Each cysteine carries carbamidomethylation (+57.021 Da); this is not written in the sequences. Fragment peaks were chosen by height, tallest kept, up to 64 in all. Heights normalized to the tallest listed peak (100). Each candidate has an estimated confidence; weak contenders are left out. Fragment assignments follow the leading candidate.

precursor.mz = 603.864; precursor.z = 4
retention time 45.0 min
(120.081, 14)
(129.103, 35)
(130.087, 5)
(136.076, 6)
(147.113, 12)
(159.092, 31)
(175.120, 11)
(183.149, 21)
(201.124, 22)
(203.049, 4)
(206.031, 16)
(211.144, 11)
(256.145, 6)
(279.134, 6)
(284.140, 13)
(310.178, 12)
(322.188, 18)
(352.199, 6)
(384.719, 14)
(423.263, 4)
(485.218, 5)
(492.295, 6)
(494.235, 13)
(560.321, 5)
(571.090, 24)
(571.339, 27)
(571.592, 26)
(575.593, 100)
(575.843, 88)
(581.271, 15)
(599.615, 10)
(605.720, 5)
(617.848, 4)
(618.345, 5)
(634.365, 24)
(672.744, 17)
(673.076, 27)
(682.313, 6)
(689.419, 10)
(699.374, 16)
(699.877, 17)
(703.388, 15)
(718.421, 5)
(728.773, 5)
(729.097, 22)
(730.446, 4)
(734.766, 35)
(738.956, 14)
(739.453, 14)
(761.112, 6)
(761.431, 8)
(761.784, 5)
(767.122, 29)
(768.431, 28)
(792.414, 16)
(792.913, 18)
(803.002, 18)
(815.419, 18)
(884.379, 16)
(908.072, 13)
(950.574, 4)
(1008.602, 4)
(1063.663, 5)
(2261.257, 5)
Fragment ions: 147.113: y1 | 950.574: y8 | 1063.663: y9 | 689.419: y11^2 | 738.956: y12^2 | 803.002: y13^2 | 908.072: y15^2 | 605.720: y15^3 | 1008.602: y17^2 | 672.744: y17^3 | 734.766: y18^3 | 767.122: y19^3 | 575.593: y19^4 | 211.144: b2 | 129.103: y1-H2O | 130.087: y1-NH3 | 730.446: y12-NH3^2 | 581.271: b5-NH3 | 183.149: a2 | 485.218: int(PWSN) | 120.081: imm F | 159.092: imm W | 575.843: y19^4 M+1 | 673.076: y17^3 M+1 | 739.453: y12^2 M+1
Proposed sequence: LPWSNPLKVWKINASFKKKK - 0.99
Chemical formula: C117H186N30O25
Calculated monoisotopic mass: 2411.4205 Da
Bonds covered: 10 of 19
Source protein: tRNA (guanine(6)-N(2))-methyltransferase THUMP3 (THUMPD3, Q9BV44)
Residues: 124-143

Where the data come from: Sample source (organism): Homo sapiens. Protease used: trypsin. Dissociation method: HCD.